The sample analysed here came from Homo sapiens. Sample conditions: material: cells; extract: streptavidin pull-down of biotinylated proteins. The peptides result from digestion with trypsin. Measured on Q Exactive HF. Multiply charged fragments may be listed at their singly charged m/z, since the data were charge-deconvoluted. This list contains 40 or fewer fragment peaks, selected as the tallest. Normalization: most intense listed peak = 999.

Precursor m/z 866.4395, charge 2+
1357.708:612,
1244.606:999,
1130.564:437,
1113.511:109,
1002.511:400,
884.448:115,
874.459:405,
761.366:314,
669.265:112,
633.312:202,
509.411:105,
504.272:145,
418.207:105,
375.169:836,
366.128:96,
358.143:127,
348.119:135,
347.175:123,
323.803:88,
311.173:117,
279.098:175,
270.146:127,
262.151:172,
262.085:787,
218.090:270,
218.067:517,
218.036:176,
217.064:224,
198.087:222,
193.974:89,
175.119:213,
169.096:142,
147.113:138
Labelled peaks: 175.119 (y1) | 198.087 (b2-CH4SO) | 262.085 (b2) | 262.151 (y2) | 347.175 (a3) | 358.143 (b3-NH3) | 375.169 (b3) | 504.272 (y4) | 633.312 (y5) | 761.366 (y6) | 874.459 (y7) | 1002.511 (y8) | 1130.564 (y9) | 1244.606 (y10) | 1357.708 (y11)
Leading candidate: M(+15.99)NLLNQQIQEELSR, 99%
PTMs: oxidation on M1
Theoretical neutral mass: 1730.8621 Da
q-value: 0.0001
Source protein: Golgin subfamily B member 1 (GOLGB1, Q14789)
Residues: 1894-1907
Protein's organism: Homo sapiens
Measured neutral mass: 1730.864 Da
Order not fixed by the main ion series: M1-N2, E11-L12